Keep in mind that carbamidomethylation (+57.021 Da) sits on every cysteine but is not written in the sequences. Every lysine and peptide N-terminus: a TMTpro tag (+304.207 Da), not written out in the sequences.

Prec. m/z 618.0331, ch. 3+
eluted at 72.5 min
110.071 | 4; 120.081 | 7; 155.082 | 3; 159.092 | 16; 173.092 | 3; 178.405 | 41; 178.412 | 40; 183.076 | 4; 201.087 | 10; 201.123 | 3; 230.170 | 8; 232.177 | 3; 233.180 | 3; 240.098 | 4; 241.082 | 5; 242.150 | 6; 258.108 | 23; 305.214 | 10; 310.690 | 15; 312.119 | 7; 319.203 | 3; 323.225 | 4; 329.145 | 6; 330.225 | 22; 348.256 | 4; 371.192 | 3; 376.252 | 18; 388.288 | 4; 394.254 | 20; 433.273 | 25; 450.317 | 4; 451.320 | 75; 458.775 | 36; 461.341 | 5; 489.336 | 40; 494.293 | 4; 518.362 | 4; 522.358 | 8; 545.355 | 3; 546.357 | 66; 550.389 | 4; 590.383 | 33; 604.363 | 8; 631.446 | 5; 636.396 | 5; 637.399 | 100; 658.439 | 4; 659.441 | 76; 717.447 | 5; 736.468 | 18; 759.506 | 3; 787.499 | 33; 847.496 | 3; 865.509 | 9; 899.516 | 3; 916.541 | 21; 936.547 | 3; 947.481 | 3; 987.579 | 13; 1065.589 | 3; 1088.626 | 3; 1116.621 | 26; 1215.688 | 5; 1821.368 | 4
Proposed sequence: QLLQEAEVWK
Conf.: very high, 99%
Alternatives: none
Modifications: only the fixed ones | Molecular formula: C73[13C]14H140N16[15N]4O23 | Theoretical neutral mass: 1851.0751 Da | Intensity explained: 62% | Precursor neutral mass: 1851.077 Da
Marked peaks:
W immonium: 159.092
int EA-CO: 173.092
int EA-H2O: 183.076
int EA: 201.087
int QE-H2O: 240.098
int LQ: 242.150
int QE: 258.108
cleaved tag: 305.214
y2-NH3++: 310.690
y2++: 319.203
int QEA: 329.145
int LQE: 371.192
b1: 433.273
y1: 451.320
a2: 518.362
b2: 546.357
a3: 631.446
y2: 637.399
b3: 659.441
y3: 736.468
a4: 759.506
b4: 787.499
y4-H2O: 847.496
y4: 865.509
b5-NH3: 899.516
b5: 916.541
y5: 936.547
b6: 987.579
y6: 1065.589
a7: 1088.626
b7: 1116.621
b8: 1215.688

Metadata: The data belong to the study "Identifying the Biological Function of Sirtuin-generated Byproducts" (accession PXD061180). The sample material stems from Homo sapiens. Sample conditions: strain: HCT116; material: cell lysate; extract: soluble fraction after 48-58 °C heat gradient; multiplexed treatments: water control, O-acetyl-ADP-ribose, ADP-ribose, nicotinamide, NAD, AMP (1 mM each). Proteolytic enzyme: trypsin. Instrument: Orbitrap Fusion Lumos, HCD.